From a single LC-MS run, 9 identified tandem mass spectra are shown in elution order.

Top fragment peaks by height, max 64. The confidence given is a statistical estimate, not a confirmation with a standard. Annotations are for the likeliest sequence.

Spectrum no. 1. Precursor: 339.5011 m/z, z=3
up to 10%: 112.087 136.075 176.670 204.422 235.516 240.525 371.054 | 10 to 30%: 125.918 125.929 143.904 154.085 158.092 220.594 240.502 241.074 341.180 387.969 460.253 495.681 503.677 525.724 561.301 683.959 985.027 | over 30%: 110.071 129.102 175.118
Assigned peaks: 175.118 y1; 460.253 y4; 561.301 y5; 158.092 y1-NH3; 110.071 imm H; 112.087 imm R-NH3
Likeliest peptide: KSCHTAVDR
Match probability: 0.90
Modifications: none
Intensity explained: 40%
Measured neutral mass: 1015.481 Da

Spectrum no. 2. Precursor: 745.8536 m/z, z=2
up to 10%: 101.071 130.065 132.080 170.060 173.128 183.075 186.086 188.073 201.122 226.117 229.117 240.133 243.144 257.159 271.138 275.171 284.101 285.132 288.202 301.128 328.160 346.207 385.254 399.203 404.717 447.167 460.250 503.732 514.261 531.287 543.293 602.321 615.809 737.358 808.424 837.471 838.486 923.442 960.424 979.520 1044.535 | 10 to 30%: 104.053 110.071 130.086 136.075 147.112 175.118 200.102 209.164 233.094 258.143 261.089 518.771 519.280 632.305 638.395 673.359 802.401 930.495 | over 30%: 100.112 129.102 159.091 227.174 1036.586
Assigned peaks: 147.112 y1; 275.171 y2; 346.207 y3; 460.250 y4; 531.287 y5; 602.321 y6; 673.359 y7; 802.401 y8; 930.495 y9; 1044.535 y10; 615.809 y11(2+); 261.089 b2; 447.167 b3; 960.424 b8; 129.102 y1-H2O; 130.086 y1-NH3; 257.159 y2-H2O; 258.143 y2-NH3; 514.261 y5-NH3; 233.094 a2; 328.160 int. AAAN; 101.071 imm Q; 104.053 imm M; 159.091 imm W
Likeliest peptide: MEWNKEAAANAQK
Match probability: 0.99
Modifications: none
Intensity explained: 40%
Measured neutral mass: 1489.693 Da

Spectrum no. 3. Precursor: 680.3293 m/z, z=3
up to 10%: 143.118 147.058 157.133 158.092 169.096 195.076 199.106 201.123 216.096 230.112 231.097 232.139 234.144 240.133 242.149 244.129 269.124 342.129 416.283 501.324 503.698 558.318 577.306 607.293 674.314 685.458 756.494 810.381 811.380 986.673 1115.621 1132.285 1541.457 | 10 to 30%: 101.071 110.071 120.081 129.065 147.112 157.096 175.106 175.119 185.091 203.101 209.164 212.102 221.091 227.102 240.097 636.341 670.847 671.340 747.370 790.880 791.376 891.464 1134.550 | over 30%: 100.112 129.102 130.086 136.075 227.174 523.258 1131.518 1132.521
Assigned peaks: 147.112 y1; 416.283 y4; 747.370 y13(2+); 790.880 y14(2+); 203.101 b2; 129.102 y1-H2O; 130.086 y1-NH3; 185.091 b2-H2O; 175.106 a2; 101.071 imm Q; 120.081 imm F; 791.376 y14(2+) M+1
Likeliest peptide: TTQQSPEDCDFKKDGLVK
Match probability: 0.90
Modifications: none
Intensity explained: 27%
Measured neutral mass: 2037.966 Da

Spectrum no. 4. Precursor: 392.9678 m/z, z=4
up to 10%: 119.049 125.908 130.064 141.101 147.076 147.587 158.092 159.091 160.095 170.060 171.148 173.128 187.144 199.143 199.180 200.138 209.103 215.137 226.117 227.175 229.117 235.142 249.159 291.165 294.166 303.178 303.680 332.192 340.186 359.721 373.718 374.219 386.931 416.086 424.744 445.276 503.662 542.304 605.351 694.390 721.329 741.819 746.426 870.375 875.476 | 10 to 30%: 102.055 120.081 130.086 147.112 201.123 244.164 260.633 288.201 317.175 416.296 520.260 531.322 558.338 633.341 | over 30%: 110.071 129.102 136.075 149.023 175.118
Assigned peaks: 175.118 y1; 288.201 y2; 416.296 y3; 531.322 y4; 694.390 y5; 294.166 b2; 147.587 b2(2+); 520.260 b4; 260.633 b4(2+); 633.341 b5; 317.175 b5(2+); 746.426 b6; 373.718 b6(2+); 875.476 b7; 158.092 y1-NH3; 200.138 y3-NH3(2+); 605.351 a5; 199.180 int. LI-CO; 227.175 int. LI; 340.186 int. PEL; 102.055 imm E; 110.071 imm H; 136.075 imm Y
Likeliest peptide: HRPELIEYDKLR
Match probability: 0.99
Modifications: none
Intensity explained: 54%
Measured neutral mass: 1567.842 Da

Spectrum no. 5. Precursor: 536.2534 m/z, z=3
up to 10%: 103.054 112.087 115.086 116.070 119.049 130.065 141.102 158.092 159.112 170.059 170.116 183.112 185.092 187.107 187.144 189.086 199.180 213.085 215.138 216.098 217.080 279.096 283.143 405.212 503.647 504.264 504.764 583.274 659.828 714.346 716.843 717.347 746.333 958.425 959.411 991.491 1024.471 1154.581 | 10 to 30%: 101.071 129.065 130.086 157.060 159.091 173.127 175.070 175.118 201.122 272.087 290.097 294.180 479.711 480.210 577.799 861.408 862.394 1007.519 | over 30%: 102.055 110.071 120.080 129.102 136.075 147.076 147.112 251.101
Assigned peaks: 147.112 y1; 294.180 y2; 1007.519 y9; 504.264 y9(2+); 1154.581 y10; 577.799 y10(2+); 716.843 y12(2+); 175.070 b2; 290.097 b3; 129.102 y1-H2O; 130.086 y1-NH3; 405.212 y3-H2O; 157.060 b2-H2O; 272.087 b3-H2O; 147.076 a2; 173.127 int. VT-CO; 183.112 int. VT-H2O; 201.122 int. VT; 251.101 int. DY-CO; 279.096 int. DY; 102.055 imm E; 112.087 imm R-NH3; 120.080 imm F; 136.075 imm Y; 504.764 y9(2+) M+1
Likeliest peptide: SSDYFGNGRVTEFK
Match probability: 0.90
Modifications: none
Intensity explained: 64%
Measured neutral mass: 1605.738 Da

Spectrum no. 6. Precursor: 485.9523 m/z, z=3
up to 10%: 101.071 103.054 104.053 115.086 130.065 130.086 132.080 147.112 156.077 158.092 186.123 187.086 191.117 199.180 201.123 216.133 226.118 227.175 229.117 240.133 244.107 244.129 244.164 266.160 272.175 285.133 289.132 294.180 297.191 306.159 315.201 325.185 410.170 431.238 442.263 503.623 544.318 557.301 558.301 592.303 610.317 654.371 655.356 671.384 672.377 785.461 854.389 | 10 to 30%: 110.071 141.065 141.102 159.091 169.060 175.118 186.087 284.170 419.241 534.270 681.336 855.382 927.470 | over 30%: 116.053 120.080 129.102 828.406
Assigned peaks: 147.112 y1; 284.170 y2; 431.238 y3; 544.318 y4; 672.377 y5; 785.461 y6; 216.133 b2; 315.201 b3; 558.301 b5; 671.384 b6; 129.102 y1-H2O; 130.086 y1-NH3; 266.160 y2-H2O; 655.356 y5-NH3; 297.191 b3-H2O; 101.071 imm Q; 110.071 imm H; 120.080 imm F; 159.091 imm W
Likeliest peptide: SKVGWLIQLFHK
Match probability: 0.99
Modifications: none
Intensity explained: 42%
Measured neutral mass: 1454.835 Da

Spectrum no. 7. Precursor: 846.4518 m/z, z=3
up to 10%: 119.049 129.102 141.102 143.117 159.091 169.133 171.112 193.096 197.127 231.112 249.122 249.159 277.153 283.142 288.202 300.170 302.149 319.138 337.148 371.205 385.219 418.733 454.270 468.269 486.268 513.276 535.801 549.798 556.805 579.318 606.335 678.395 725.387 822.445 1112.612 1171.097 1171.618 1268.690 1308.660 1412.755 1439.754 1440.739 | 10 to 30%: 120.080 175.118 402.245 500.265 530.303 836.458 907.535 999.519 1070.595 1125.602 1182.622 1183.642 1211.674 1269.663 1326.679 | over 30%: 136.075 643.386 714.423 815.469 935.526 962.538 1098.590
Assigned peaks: 175.118 y1; 288.202 y2; 402.245 y3; 530.303 y4; 643.386 y5; 714.423 y6; 815.469 y7; 962.538 y8; 1125.602 y9; 1182.622 y10; 1269.663 y11; 1326.679 y12; 1439.754 y13; 197.127 b2; 678.395 b6; 822.445 b8; 935.526 b9; 468.269 b9(2+); 1098.590 b10; 549.798 b10(2+); 1211.674 b11; 606.335 b11(2+); 1268.690 b12; 1412.755 b14; 385.219 y3-NH3; 513.276 y4-NH3; 1308.660 y12-H2O; 169.133 a2; 907.535 a9; 1070.595 a10; 143.117 int. GL-CO; 171.112 int. GL; 231.112 int. FT-H2O; 249.122 int. FT; 249.159 int. LY-CO; 277.153 int. LY; 120.080 imm F; 136.075 imm Y
Likeliest peptide: VPPRIDSGLYLGSGYFTAIQNLR
Match probability: 0.99
Modifications: none
Intensity explained: 80%
Measured neutral mass: 2536.334 Da

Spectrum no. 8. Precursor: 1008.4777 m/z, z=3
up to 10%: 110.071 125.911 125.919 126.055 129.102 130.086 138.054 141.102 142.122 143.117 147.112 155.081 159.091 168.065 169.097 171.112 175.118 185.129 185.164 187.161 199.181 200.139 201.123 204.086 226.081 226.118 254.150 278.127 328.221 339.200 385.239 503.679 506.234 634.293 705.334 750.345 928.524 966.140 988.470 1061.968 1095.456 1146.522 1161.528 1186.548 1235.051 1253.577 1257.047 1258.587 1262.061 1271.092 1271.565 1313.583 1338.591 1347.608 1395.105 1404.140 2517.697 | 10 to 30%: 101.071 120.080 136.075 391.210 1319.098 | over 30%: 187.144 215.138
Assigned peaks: 175.118 y1; 278.127 y2; 391.210 y3; 506.234 y4; 634.293 y5; 705.334 y6; 1271.565 y24(2+); 215.138 b2; 328.221 b3; 385.239 b4; 187.144 a2; 141.102 int. PA-CO; 143.117 int. LG-CO; 155.081 int. GP; 169.097 int. PA; 171.112 int. LG; 185.129 int. AL; 226.118 int. GPA; 339.200 int. LGPA; 101.071 imm Q; 110.071 imm H; 120.080 imm F; 136.075 imm Y
Likeliest peptide: TLLGPAFAECHALVDSTAYLAACAQDLCR
Match probability: 0.90
Modifications: none
Intensity explained: 69%
Measured neutral mass: 3022.411 Da

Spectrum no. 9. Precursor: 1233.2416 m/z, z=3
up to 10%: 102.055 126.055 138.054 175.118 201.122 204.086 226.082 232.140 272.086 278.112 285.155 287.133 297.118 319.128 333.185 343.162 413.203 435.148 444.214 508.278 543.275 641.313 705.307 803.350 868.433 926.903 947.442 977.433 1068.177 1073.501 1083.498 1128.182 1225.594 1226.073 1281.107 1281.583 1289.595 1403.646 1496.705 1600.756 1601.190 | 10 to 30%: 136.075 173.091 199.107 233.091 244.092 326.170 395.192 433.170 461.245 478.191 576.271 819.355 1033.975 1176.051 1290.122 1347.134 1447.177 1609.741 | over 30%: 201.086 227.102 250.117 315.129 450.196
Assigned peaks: 175.118 y1; 232.140 y2; 333.185 y3; 461.245 y4; 576.271 y5; 705.307 y6; 819.355 y7; 947.442 y8; 201.086 b2; 315.129 b3; 478.191 b4; 803.350 b7; 444.214 y4-NH3; 297.118 b3-H2O; 173.091 a2; 287.133 a3; 450.196 a4; 199.107 int. PE-CO; 201.122 int. SI; 226.082 int. EN-H2O; 227.102 int. PE; 244.092 int. EN; 250.117 int. NY-CO; 278.112 int. NY; 285.155 int. QVG; 326.170 int. PEV; 343.162 int. DQV; 413.203 int. PEVS; 433.170 int. CSLE; 641.313 int. PEVSID; 102.055 imm E; 136.075 imm Y
Likeliest peptide: AENYPEVSIDQVGQVLTCSLETGLTCKNEDQTGR
Match probability: 0.90
Modifications: none
Intensity explained: 69%
Measured neutral mass: 3696.703 Da

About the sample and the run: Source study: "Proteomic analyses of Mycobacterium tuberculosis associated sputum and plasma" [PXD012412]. The study covers Mycobacterium tuberculosis and Homo sapiens. Conditions of this sample: extract: FASP tryptic digest. The proteins were cleaved with trypsin. Precursors were fragmented using HCD; instrument: Q Exactive.